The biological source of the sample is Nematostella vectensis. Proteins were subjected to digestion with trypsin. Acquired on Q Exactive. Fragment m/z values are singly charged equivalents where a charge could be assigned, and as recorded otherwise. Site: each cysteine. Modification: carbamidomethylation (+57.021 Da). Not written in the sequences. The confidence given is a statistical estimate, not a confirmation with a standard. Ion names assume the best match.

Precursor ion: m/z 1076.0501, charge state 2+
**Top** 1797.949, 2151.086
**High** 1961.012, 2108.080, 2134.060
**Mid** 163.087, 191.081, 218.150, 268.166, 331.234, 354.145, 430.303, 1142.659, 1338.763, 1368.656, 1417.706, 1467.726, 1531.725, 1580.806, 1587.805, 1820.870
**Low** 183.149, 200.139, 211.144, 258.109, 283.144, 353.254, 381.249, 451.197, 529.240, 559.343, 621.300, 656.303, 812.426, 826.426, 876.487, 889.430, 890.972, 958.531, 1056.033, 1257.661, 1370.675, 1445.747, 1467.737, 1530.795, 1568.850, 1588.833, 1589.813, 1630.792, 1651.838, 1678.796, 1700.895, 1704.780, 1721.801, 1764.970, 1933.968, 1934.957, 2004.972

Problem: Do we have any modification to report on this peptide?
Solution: Yes, as follows: carbamylation on the N-terminus.

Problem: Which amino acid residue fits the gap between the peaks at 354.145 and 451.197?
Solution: Here the gap is 97.052, a match for proline (P) with its residue mass of 97.053.

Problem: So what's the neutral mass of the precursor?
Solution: The expression (m/z − 1.00728) × 2 evaluates to 2150.086 Da.

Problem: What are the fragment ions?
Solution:
m/z 218.150: y2
m/z 331.234: y3
m/z 430.303: y4
m/z 559.343: y5
m/z 958.531: y8
m/z 1142.659: y10
m/z 1257.661: y11
m/z 1417.706: y12
m/z 1530.795: y13
m/z 1587.805: y14
m/z 1700.895: y15
m/z 1797.949: y16
m/z 1961.012: y17
m/z 191.081: b1
m/z 354.145: b2
m/z 451.197: b3
m/z 621.300: b5
m/z 1721.801: b14
m/z 1820.870: b15
m/z 1933.968: b16
m/z 2004.972: b17
m/z 200.139: y2-H2O
m/z 890.972: y16-NH3 2+
m/z 1704.780: b14-NH3
m/z 163.087: a1
m/z 2151.086: precursor
m/z 183.149: internal PL-CO
m/z 211.144: internal PL
m/z 268.166: internal PLG
m/z 381.249: internal PLGL
m/z 656.303: internal PLGLCD
m/z 1934.957: b16 13C

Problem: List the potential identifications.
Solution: (+43.01)-FYPLGLCDAIRNEEVLAK (90%)

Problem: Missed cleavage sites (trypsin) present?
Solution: 1 missed, following R11.

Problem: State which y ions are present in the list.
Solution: y2, y3, y4, y5, y8, y10, y11, y12, y13, y14, y15, y16 and y17.